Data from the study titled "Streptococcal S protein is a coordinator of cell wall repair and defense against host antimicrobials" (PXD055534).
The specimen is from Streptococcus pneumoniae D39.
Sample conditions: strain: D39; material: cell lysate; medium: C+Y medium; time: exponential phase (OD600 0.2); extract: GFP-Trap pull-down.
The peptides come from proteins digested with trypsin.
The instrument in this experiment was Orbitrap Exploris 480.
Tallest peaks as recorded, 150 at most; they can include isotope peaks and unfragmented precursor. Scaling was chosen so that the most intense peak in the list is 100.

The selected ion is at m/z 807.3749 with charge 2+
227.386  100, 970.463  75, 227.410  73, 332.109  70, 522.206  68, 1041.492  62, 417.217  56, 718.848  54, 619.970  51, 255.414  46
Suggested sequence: SEDIQADFIAGEYR
Confidence: low
Peaks accounted for: 970.463 (y8) | 1041.492 (y9) | 332.109 (b3)